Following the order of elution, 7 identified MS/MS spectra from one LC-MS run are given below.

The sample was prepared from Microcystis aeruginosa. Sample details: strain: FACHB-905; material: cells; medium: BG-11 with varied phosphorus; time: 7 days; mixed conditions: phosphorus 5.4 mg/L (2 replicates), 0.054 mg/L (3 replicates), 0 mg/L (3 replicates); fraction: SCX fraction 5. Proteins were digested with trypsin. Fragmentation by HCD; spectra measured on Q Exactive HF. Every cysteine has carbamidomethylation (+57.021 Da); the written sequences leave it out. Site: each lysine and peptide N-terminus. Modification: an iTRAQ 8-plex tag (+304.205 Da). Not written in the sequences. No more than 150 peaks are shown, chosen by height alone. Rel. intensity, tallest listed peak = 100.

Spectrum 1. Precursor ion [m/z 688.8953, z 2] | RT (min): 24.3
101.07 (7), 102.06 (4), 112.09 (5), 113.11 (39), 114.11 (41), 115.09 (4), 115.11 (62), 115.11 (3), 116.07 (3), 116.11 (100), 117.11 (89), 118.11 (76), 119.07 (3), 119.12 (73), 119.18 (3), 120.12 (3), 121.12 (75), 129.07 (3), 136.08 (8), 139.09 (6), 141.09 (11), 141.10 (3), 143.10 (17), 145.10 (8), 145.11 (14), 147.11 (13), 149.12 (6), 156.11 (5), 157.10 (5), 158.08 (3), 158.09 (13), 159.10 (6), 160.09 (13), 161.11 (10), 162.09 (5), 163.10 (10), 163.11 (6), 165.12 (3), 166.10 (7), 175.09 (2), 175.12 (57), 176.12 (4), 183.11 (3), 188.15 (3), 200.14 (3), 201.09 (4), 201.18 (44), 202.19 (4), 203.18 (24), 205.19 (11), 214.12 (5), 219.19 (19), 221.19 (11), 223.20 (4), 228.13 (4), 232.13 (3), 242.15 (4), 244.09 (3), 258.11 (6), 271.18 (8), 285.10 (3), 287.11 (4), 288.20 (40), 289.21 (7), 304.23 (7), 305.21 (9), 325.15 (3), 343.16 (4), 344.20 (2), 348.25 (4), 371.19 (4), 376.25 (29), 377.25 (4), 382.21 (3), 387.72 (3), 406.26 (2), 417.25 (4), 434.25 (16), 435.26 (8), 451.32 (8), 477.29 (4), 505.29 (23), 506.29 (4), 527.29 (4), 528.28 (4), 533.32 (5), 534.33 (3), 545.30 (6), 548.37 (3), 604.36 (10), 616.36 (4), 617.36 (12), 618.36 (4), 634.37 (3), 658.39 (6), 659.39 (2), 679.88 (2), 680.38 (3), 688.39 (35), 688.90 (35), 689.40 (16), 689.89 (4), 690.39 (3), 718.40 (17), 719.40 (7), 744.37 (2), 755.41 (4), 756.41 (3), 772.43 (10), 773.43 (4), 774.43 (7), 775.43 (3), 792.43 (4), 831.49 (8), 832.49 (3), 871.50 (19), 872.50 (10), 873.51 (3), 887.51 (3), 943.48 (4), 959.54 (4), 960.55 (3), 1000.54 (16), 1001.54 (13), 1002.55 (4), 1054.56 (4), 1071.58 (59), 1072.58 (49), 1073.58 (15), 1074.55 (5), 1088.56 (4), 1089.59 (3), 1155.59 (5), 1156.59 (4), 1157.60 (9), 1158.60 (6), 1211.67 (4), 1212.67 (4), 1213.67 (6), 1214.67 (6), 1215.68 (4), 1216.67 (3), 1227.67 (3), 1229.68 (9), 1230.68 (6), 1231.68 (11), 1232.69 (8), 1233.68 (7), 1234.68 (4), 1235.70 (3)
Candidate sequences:
  AEVNLQELR picked at isotope +1	99%
Peak labels: 101.07 (immonium Q), 102.06 (immonium E), 112.09 (immonium R-NH3), 113.11 (reporter ion), 114.11 (reporter ion), 115.11 (reporter ion), 115.11 (reporter ion), 116.11 (reporter ion), 117.11 (reporter ion), 118.11 (reporter ion), 119.12 (reporter ion), 120.12 (reporter ion), 121.12 (reporter ion), 158.09 (y1-NH3), 175.12 (y1), 176.12 (y1 isotope), 200.14 (int. NL-CO), 214.12 (int. VN), 228.13 (int. NL), 242.15 (int. LQ), 258.11 (int. QE), 271.18 (y2-NH3), 288.20 (y2), 289.21 (y2 isotope), 325.15 (int. EVN-H2O), 343.16 (int. EVN), 348.25 (a1), 371.19 (int. LQE), 376.25 (b1), 377.25 (b1 isotope), 417.25 (y3), 477.29 (a2), 505.29 (b2), 506.29 (b2 isotope), 527.29 (y4-H2O), 528.28 (y4-NH3), 545.30 (y4), 604.36 (b3), 658.39 (y5), 659.39 (y5 isotope), 679.88 (prec-NH3^2), 688.39 (prec^2), 688.90 (prec^2 isotope), 689.40 (prec^2 2nd isotope), 718.40 (b4), 719.40 (b4 isotope), 755.41 (y6-NH3), 756.41 (y6-NH3 isotope), 772.43 (y6), 773.43 (y6 isotope), 831.49 (b5), 832.49 (b5 isotope), 871.50 (y7), 872.50 (y7 isotope), 873.51 (y7 2nd isotope), 959.54 (b6), 960.55 (b6 isotope), 1000.54 (y8), 1001.54 (y8 isotope), 1002.55 (y8 2nd isotope), 1071.58 (b7-NH3), 1072.58 (b7-NH3 isotope), 1073.58 (b7-NH3 2nd isotope)

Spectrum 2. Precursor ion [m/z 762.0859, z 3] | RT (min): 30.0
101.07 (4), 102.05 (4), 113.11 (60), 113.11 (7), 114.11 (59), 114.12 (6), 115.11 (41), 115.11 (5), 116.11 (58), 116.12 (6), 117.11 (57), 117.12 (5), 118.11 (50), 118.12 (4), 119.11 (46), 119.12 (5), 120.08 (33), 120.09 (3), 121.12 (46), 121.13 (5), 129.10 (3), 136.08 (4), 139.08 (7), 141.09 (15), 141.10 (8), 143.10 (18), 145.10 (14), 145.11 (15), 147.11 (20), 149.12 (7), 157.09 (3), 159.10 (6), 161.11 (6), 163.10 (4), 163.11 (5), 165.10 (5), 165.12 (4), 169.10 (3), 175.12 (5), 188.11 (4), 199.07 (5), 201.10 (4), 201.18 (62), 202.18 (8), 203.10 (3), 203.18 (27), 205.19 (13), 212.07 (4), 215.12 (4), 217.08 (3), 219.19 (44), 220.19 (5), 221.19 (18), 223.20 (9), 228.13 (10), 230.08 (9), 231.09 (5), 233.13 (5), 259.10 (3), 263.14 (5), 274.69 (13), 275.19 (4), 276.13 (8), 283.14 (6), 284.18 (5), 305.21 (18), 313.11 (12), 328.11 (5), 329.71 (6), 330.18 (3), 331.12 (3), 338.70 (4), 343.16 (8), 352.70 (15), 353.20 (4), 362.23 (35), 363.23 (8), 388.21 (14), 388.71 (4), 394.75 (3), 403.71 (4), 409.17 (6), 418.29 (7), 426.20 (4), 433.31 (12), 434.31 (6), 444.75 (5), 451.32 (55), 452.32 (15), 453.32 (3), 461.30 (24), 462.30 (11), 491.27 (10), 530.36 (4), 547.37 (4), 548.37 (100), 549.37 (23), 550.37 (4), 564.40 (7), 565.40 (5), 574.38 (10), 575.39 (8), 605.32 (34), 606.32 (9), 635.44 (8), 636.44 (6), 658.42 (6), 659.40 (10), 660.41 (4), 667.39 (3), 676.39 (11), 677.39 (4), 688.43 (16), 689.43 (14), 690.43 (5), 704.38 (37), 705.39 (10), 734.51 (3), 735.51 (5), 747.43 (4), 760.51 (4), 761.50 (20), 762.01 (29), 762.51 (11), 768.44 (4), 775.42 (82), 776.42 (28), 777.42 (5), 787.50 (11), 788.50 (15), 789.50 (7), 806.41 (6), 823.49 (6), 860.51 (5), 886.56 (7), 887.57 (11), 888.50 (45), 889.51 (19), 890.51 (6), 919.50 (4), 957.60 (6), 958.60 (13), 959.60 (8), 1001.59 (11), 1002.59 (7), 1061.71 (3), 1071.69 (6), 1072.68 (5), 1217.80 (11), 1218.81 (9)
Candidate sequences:
  GENVAILNDTEFQPK picked at isotope +1	98%
Peak labels: 101.07 (immonium Q), 102.05 (immonium E), 113.11 (reporter ion), 113.11 (reporter ion), 114.11 (reporter ion), 114.12 (reporter ion), 115.11 (reporter ion), 115.11 (reporter ion), 116.11 (reporter ion), 116.12 (reporter ion), 117.11 (reporter ion), 117.12 (reporter ion), 118.11 (reporter ion), 118.12 (reporter ion), 119.11 (reporter ion), 119.12 (reporter ion), 121.12 (reporter ion), 274.69 (y2^2), 275.19 (y2^2 isotope), 305.21 (intact tag), 313.11 (int. NDT-H2O), 331.12 (int. NDT), 343.16 (int. ENV), 362.23 (b1), 363.23 (b1 isotope), 433.31 (y1-H2O), 434.31 (y1-H2O isotope), 451.32 (y1), 452.32 (y1 isotope), 453.32 (y1 2nd isotope), 491.27 (b2), 530.36 (y2-H2O), 548.37 (y2), 549.37 (y2 isotope), 550.37 (y2 2nd isotope), 605.32 (b3), 606.32 (b3 isotope), 659.40 (y3-NH3), 660.41 (y3-NH3 isotope), 676.39 (a4), 677.39 (a4 isotope), 704.38 (b4), 705.39 (b4 isotope), 747.43 (a5), 775.42 (b5), 776.42 (b5 isotope), 777.42 (b5 2nd isotope), 823.49 (y4), 860.51 (a6), 888.50 (b6), 889.51 (b6 isotope), 890.51 (b6 2nd isotope), 1001.59 (b7), 1002.59 (b7 isotope)

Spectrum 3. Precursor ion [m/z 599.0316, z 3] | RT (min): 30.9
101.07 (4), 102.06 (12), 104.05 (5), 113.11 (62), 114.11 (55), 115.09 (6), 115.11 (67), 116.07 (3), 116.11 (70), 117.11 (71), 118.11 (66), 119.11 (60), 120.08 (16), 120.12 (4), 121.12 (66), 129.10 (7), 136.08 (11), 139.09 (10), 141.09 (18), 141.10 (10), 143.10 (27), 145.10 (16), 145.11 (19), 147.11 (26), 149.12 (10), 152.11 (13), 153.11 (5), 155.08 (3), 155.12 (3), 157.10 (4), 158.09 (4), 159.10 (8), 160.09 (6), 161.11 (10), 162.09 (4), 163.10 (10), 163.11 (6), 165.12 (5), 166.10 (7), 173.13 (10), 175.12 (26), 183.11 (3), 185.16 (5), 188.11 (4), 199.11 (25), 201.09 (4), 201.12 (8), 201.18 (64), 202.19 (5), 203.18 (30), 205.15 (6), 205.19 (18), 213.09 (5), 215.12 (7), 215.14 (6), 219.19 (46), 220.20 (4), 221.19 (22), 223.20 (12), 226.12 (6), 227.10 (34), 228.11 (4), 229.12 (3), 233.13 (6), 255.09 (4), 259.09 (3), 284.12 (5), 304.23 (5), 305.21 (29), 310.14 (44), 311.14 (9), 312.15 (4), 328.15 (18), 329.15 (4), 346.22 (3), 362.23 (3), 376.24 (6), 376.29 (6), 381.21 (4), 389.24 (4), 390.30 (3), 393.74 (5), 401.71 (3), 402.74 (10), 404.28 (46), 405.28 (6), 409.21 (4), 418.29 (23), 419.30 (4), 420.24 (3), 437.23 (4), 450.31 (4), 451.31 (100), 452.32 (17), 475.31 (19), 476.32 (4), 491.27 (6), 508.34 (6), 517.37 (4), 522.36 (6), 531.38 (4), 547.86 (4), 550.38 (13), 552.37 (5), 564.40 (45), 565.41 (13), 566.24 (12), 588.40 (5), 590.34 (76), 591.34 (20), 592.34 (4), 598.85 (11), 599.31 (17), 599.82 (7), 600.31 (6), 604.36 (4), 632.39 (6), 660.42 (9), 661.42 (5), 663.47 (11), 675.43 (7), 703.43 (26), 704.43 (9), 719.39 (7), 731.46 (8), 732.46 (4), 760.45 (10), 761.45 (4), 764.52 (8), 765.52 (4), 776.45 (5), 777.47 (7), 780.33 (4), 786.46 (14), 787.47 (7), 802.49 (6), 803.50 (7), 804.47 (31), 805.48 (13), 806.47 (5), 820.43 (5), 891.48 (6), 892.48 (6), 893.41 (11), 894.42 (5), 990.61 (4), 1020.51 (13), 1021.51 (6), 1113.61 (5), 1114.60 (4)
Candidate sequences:
  VADITPETVLK picked at isotope +1	99%
Peak labels: 102.06 (immonium E), 113.11 (reporter ion), 114.11 (reporter ion), 115.11 (reporter ion), 116.11 (reporter ion), 117.11 (reporter ion), 118.11 (reporter ion), 119.11 (reporter ion), 120.12 (reporter ion), 121.12 (reporter ion), 305.21 (intact tag), 310.14 (int. TPE-H2O), 311.14 (int. TPE-H2O isotope), 328.15 (int. TPE), 329.15 (int. TPE isotope), 404.28 (b1), 405.28 (b1 isotope), 451.31 (y1), 452.32 (y1 isotope), 475.31 (b2), 476.32 (b2 isotope), 564.40 (y2), 565.41 (y2 isotope), 590.34 (b3), 591.34 (b3 isotope), 592.34 (b3 2nd isotope), 663.47 (y3), 675.43 (a4), 703.43 (b4), 704.43 (b4 isotope), 764.52 (y4), 765.52 (y4 isotope), 786.46 (b5-H2O), 787.47 (b5-H2O isotope), 804.47 (b5), 805.48 (b5 isotope), 990.61 (y6), 1113.61 (b8-H2O), 1114.60 (b8-H2O isotope)

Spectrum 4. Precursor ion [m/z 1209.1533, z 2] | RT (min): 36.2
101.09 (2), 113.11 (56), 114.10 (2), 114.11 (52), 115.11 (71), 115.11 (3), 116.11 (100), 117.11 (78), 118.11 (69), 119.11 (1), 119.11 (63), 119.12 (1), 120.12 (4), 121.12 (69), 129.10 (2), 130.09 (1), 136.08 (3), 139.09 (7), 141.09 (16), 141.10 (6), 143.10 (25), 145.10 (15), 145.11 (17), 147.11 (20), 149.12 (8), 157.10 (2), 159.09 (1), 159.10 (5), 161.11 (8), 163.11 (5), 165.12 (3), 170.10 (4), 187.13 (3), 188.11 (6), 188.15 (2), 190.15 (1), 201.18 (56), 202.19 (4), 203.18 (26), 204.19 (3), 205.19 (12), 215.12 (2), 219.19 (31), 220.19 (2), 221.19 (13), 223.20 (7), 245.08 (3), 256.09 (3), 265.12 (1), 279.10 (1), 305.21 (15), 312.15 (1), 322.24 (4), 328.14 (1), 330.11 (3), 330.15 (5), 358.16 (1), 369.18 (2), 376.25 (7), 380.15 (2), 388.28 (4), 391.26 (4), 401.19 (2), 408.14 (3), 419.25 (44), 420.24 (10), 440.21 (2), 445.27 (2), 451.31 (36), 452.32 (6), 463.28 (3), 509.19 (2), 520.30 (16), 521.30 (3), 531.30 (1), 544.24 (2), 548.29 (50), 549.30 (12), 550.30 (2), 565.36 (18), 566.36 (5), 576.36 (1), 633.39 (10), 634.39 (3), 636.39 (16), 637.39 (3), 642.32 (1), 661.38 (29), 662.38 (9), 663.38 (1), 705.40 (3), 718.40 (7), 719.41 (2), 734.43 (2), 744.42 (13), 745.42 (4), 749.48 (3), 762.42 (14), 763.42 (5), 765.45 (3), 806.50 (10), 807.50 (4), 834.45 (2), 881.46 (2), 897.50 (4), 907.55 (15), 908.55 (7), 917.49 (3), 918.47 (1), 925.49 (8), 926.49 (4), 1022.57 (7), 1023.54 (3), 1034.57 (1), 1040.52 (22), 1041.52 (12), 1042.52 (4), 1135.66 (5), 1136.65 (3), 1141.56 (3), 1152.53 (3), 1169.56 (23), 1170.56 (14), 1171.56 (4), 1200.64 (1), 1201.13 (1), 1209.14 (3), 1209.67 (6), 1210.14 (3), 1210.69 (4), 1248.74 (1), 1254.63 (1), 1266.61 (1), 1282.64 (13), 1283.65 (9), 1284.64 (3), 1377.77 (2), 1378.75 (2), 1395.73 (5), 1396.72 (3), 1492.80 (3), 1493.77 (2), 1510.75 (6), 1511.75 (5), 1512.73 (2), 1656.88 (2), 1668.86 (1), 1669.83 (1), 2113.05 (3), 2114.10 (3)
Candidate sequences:
  NELTYDEILN[Deamidated]TGLANK	99%
Peak labels: 113.11 (reporter ion), 114.10 (reporter ion), 114.11 (reporter ion), 115.11 (reporter ion), 115.11 (reporter ion), 116.11 (reporter ion), 117.11 (reporter ion), 118.11 (reporter ion), 119.11 (reporter ion), 119.11 (reporter ion), 120.12 (reporter ion), 121.12 (reporter ion), 136.08 (immonium Y), 245.08 (int. DE), 279.10 (int. YD), 305.21 (intact tag), 391.26 (a1), 408.14 (int. YDE), 419.25 (b1), 451.31 (y1), 452.32 (y1 isotope), 509.19 (int. TYDE), 520.30 (a2), 548.29 (b2), 549.30 (b2 isotope), 550.30 (b2 2nd isotope), 565.36 (y2), 566.36 (y2 isotope), 633.39 (a3), 634.39 (a3 isotope), 636.39 (y3), 637.39 (y3 isotope), 661.38 (b3), 662.38 (b3 isotope), 663.38 (b3 2nd isotope), 734.43 (a4), 744.42 (b4-H2O), 745.42 (b4-H2O isotope), 749.48 (y4), 762.42 (b4), 763.42 (b4 isotope), 806.50 (y5), 807.50 (y5 isotope), 897.50 (a5), 907.55 (y6), 908.55 (y6 isotope), 925.49 (b5), 926.49 (b5 isotope), 1022.57 (y7), 1040.52 (b6), 1041.52 (b6 isotope), 1042.52 (b6 2nd isotope), 1135.66 (y8), 1136.65 (y8 isotope), 1141.56 (a7), 1152.53 (b7-NH3), 1169.56 (b7), 1170.56 (b7 isotope), 1171.56 (b7 2nd isotope), 1200.64 (prec-NH3^2), 1209.14 (prec^2), 1248.74 (y9), 1282.64 (b8), 1283.65 (b8 isotope), 1284.64 (b8 2nd isotope), 1377.77 (y10), 1395.73 (b9), 1492.80 (y11), 1510.75 (b10), 1511.75 (b10 isotope)

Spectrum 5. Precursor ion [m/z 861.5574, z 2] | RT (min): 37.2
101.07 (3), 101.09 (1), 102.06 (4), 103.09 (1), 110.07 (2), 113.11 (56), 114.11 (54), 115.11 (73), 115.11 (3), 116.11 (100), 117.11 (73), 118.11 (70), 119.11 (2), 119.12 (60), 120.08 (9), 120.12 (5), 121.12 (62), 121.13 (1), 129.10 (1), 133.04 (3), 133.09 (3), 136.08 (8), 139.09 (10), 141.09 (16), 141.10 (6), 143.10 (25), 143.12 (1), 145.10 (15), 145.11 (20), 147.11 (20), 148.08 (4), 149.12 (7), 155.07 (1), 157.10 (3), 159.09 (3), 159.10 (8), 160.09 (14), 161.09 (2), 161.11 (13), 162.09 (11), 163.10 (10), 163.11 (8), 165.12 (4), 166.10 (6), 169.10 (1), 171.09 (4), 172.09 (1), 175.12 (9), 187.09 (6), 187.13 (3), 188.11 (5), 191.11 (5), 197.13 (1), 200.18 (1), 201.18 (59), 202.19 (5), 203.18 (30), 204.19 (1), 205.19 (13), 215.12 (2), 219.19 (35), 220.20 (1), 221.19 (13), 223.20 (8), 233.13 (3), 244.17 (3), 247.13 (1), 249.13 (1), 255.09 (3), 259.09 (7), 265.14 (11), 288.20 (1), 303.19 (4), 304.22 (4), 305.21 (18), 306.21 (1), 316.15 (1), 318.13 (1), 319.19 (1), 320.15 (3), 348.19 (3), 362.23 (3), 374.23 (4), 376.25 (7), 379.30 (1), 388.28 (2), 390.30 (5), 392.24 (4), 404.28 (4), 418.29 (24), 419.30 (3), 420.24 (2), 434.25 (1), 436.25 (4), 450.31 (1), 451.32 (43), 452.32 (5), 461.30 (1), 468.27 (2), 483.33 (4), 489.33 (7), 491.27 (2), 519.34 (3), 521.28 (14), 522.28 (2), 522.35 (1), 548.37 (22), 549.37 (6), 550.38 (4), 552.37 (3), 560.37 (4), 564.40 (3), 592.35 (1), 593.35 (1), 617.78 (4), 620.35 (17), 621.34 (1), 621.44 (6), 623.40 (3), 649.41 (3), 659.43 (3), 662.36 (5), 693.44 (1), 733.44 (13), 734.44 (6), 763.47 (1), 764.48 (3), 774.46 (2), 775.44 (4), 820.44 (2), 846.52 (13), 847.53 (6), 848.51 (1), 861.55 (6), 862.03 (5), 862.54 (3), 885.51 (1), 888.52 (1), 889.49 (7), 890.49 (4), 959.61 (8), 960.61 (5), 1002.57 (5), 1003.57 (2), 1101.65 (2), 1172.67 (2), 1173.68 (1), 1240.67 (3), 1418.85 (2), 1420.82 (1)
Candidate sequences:
  SEVIILLTPK picked at isotope +1	99%
Peak labels: 102.06 (immonium E), 113.11 (reporter ion), 114.11 (reporter ion), 115.11 (reporter ion), 115.11 (reporter ion), 116.11 (reporter ion), 117.11 (reporter ion), 118.11 (reporter ion), 119.11 (reporter ion), 119.12 (reporter ion), 120.12 (reporter ion), 121.12 (reporter ion), 305.21 (intact tag), 392.24 (b1), 451.32 (y1), 452.32 (y1 isotope), 521.28 (b2), 548.37 (y2), 549.37 (y2 isotope), 550.38 (y2 2nd isotope), 592.35 (a3), 593.35 (a3 isotope), 620.35 (b3), 649.41 (y3), 733.44 (b4), 734.44 (b4 isotope), 846.52 (b5), 847.53 (b5 isotope), 959.61 (b6), 960.61 (b6 isotope)

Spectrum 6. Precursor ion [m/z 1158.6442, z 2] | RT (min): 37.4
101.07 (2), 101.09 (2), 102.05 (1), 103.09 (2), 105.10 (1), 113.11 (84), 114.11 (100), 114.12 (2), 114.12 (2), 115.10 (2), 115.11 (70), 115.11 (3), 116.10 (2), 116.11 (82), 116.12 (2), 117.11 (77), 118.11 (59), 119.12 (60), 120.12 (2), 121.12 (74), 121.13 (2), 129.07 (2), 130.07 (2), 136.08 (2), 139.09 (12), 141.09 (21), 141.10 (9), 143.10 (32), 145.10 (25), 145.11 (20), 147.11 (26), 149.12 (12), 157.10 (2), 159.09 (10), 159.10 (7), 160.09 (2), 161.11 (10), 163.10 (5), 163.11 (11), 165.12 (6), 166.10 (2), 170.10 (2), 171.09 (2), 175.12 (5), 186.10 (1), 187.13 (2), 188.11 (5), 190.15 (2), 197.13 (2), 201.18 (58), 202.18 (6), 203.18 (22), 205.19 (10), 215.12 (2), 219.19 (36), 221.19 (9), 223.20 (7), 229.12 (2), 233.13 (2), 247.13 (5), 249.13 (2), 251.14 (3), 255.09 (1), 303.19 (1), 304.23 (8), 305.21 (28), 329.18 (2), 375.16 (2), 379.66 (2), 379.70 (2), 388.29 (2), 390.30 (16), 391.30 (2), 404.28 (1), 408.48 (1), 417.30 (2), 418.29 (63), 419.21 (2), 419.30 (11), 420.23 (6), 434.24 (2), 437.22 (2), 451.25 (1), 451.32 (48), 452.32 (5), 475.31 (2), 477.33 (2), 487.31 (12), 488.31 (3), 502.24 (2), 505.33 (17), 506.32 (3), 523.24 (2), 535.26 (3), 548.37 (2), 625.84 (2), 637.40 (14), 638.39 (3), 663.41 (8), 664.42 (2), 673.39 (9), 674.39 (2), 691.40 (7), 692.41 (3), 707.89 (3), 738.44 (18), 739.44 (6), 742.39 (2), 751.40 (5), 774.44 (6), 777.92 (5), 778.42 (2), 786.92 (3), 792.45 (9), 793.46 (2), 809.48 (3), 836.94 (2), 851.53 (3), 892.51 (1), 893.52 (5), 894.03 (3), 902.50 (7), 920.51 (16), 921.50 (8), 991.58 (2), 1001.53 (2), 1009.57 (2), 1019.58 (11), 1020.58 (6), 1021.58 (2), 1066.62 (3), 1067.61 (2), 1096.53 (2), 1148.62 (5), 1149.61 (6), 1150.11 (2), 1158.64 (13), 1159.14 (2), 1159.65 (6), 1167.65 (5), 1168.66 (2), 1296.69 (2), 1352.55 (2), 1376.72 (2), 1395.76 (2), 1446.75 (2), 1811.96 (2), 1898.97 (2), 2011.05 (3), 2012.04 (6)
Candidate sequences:
  ISWTQVETGSAITWK picked at isotope +1	99%
Peak labels: 101.07 (immonium Q), 102.05 (immonium E), 113.11 (reporter ion), 114.11 (reporter ion), 114.12 (reporter ion), 114.12 (reporter ion), 115.11 (reporter ion), 115.11 (reporter ion), 116.10 (reporter ion), 116.11 (reporter ion), 116.12 (reporter ion), 117.11 (reporter ion), 118.11 (reporter ion), 119.12 (reporter ion), 120.12 (reporter ion), 121.12 (reporter ion), 159.09 (immonium W), 305.21 (intact tag), 329.18 (int. TQV), 375.16 (int. SWT), 390.30 (a1), 391.30 (a1 isotope), 418.29 (b1), 419.30 (b1 isotope), 451.32 (y1), 452.32 (y1 isotope), 477.33 (a2), 487.31 (b2-H2O), 488.31 (b2-H2O isotope), 505.33 (b2), 637.40 (y2), 663.41 (a3), 673.39 (b3-H2O), 674.39 (b3-H2O isotope), 691.40 (b3), 692.41 (b3 isotope), 738.44 (y3), 739.44 (y3 isotope), 774.44 (b4-H2O), 792.45 (b4), 851.53 (y4), 892.51 (a5), 893.52 (a5 isotope), 902.50 (b5-H2O), 920.51 (b5), 991.58 (y6-H2O), 1019.58 (b6), 1020.58 (b6 isotope), 1021.58 (b6 2nd isotope), 1066.62 (y7), 1148.62 (b7), 1167.65 (y8), 1168.66 (y8 isotope), 1296.69 (y9), 1395.76 (y10), 1446.75 (b11-H2O)

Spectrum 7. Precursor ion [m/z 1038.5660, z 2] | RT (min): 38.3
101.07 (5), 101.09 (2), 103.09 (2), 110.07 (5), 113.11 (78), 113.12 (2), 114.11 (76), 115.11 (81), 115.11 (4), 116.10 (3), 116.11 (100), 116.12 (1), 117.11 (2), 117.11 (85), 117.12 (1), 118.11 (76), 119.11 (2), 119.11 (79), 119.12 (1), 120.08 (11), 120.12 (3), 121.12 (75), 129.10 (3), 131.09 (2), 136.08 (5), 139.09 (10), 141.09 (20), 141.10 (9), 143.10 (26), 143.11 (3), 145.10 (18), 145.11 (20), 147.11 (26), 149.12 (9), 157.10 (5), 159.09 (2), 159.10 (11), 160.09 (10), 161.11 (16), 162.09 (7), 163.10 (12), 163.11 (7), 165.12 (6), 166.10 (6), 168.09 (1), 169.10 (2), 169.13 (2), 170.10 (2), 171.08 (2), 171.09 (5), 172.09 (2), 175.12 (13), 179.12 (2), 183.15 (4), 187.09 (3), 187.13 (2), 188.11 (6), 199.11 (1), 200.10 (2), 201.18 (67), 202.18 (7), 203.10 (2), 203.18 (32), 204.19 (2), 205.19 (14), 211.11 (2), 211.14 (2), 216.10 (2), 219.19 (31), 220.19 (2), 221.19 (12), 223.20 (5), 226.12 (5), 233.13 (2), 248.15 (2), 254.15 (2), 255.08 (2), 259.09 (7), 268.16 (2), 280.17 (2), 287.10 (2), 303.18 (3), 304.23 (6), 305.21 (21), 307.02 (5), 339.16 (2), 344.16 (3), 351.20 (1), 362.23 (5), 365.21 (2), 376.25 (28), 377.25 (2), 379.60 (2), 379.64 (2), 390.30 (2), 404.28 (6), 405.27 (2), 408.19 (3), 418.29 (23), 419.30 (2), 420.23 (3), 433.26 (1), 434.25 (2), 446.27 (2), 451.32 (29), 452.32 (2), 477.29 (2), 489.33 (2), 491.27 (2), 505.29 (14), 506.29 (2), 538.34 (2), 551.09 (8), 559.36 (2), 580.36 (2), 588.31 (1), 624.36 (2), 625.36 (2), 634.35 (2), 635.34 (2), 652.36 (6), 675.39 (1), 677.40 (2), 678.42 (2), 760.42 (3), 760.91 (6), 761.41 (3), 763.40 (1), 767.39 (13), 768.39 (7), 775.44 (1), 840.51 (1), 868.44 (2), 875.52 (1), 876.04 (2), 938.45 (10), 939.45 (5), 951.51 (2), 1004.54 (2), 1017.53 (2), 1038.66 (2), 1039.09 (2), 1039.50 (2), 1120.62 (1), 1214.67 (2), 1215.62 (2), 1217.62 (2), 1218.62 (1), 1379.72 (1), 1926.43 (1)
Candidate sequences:
  AEFDGNPLSFLEK picked at isotope +1	99%
Peak labels: 113.11 (reporter ion), 113.12 (reporter ion), 114.11 (reporter ion), 115.11 (reporter ion), 115.11 (reporter ion), 116.10 (reporter ion), 116.11 (reporter ion), 116.12 (reporter ion), 117.11 (reporter ion), 117.11 (reporter ion), 117.12 (reporter ion), 118.11 (reporter ion), 119.11 (reporter ion), 119.11 (reporter ion), 119.12 (reporter ion), 120.12 (reporter ion), 121.12 (reporter ion), 305.21 (intact tag), 376.25 (b1), 377.25 (b1 isotope), 451.32 (y1), 452.32 (y1 isotope), 477.29 (a2), 505.29 (b2), 506.29 (b2 isotope), 580.36 (y2), 624.36 (a3), 625.36 (a3 isotope), 652.36 (b3), 767.39 (b4), 768.39 (b4 isotope), 938.45 (b6), 939.45 (b6 isotope)